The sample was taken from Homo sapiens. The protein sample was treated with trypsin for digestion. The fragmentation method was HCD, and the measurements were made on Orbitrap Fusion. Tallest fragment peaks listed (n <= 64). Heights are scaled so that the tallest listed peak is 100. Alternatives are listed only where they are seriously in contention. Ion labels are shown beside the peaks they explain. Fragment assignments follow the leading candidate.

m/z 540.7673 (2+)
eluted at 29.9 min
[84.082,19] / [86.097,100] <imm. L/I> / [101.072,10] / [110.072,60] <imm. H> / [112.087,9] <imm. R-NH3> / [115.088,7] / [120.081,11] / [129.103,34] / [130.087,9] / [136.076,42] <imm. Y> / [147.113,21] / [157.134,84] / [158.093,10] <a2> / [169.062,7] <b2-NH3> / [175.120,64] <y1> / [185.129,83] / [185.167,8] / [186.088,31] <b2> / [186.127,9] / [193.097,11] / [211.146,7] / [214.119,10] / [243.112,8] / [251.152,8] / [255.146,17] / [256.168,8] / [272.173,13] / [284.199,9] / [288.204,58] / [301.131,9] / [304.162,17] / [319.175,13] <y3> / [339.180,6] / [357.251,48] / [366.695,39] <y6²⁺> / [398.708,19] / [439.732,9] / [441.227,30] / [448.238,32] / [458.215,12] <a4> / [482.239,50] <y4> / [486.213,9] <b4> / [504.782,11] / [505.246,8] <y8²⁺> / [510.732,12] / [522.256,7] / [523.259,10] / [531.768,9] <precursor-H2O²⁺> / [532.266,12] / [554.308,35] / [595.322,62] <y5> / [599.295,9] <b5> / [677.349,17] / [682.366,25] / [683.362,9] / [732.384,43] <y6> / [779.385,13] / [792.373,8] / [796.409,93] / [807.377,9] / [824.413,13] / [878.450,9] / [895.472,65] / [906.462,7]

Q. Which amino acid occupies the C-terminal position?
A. That is arginine (R).

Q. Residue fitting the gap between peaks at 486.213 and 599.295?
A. The step is 113.082; leucine or isoleucine (L/I) has residue mass 113.084 and matches it.

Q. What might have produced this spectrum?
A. ANYHLYGSR
ID confidence: 99%
Close rivals: none in contention

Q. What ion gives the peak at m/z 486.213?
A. Peak m/z 486.213 -> b4: the first 4 residues (ANYH), charge 1+.

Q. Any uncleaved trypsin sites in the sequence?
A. There are none.

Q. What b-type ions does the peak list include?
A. b2, b4 and b5.